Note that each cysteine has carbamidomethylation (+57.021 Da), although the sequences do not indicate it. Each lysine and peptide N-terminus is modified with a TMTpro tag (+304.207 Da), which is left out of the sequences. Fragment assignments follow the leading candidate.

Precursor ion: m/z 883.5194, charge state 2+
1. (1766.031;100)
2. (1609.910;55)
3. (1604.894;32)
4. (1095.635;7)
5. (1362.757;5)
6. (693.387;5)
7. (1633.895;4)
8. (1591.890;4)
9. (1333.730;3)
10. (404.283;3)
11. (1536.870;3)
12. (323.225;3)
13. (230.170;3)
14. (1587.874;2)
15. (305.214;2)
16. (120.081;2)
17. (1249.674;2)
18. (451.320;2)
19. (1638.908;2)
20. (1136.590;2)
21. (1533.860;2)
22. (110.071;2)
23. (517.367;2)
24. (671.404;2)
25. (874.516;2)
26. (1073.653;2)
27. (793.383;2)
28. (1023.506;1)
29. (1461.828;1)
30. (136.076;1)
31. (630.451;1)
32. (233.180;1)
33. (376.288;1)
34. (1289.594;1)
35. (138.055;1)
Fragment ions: [(451.320, "y_1+"), (671.404, "y_3+"), (1023.506, "y_6+"), (1136.590, "y_7+"), (1249.674, "y_8+"), (1362.757, "y_9+"), (404.283, "b_1+"), (517.367, "b_2+"), (630.451, "b_3+"), (1095.635, "b_7+"), (376.288, "a_1+"), (874.516, "parent-H2O++"), (1766.031, "parent+"), (136.076, "Y immonium"), (305.214, "cleaved tag")]
Possible sequences:
1) VLLLSQDYGK, carrying a sodium ion in place of a proton (+21.982 Da) at an undetermined site (prob. 40%)
Neutral mass: 1765.024 Da

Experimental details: Sample: Rattus norvegicus. Sample details: material: hippocampus; time: young adult (8 weeks old at start); tmt mix: ethanol gavage and water gavage rats; fraction: 18. Cleaved with trypsin. The measurements were made on Q Exactive HF.